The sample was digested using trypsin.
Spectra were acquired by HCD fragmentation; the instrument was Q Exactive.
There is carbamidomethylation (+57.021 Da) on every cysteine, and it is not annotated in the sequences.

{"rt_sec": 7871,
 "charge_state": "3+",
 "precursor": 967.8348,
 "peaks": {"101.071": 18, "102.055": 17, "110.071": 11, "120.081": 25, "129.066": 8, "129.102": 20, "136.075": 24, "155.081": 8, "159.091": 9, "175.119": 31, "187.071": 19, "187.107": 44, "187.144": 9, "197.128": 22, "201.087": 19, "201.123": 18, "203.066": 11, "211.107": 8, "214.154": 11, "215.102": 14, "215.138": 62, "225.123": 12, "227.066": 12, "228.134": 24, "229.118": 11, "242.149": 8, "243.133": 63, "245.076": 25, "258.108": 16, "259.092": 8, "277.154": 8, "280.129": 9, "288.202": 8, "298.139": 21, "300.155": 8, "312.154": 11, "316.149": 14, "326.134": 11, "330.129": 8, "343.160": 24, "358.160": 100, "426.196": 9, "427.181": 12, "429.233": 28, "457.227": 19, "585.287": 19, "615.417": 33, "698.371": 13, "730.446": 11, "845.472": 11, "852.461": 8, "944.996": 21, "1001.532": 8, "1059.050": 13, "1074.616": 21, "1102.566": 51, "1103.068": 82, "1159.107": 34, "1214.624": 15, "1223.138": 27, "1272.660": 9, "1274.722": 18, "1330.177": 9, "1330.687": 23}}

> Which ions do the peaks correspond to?
175.12 = y1, 288.20 = y2, 615.42 = y5, 730.45 = y6, 845.47 = y7, 1074.62 = y9, 1274.72 = y11, 945.00 = y17^2, 1001.53 = y18^2, 1059.05 = y19^2, 1102.57 = y20^2, 1159.11 = y21^2, 1223.14 = y22^2, 1272.66 = y23^2, 1330.18 = y24^2, 243.13 = b2, 358.16 = b3, 457.23 = b4, 585.29 = b5, 698.37 = b6, 1214.62 = y22-NH3^2, 225.12 = b2-H2O, 215.14 = a2, 429.23 = a4, 187.07 = int. GE, 187.11 = int. VS, 201.09 = int. EA, 201.12 = int. IS, 203.07 = int. SD, 214.15 = int. QI-CO, 215.10 = int. DV, 227.07 = int. ED-H2O, 228.13 = int. VQ, 229.12 = int. DL, 242.15 = int. QI, 245.08 = int. ED, 258.11 = int. GEA, 259.09 = int. EE, 298.14 = int. ISD-H2O, 300.16 = int. LGE, 316.15 = int. ISD, 330.13 = int. EAE, 343.16 = int. DVQ, 101.07 = immonium Q, 102.06 = immonium E, 1103.07 = y20^2+i, 1330.69 = y24^2+i

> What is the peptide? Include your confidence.
1. IEDVQISDLGEAEEVSITKDDTLILR: 99%

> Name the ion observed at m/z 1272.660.
Ion y23^2 is the peak at m/z 1272.660: the last 23 residues (VQISDLGEAEEVSITKDDTLILR), charge 2+.

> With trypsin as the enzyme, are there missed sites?
Cleavage was missed after K19, for a total of 1.

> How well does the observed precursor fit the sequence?
We calculate m/z 967.8362, so the error is -1.4 ppm.

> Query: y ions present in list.
y1, y2, y5, y6, y7, y9, y11, y17, y18, y19, y20, y21, y22, y23 and y24.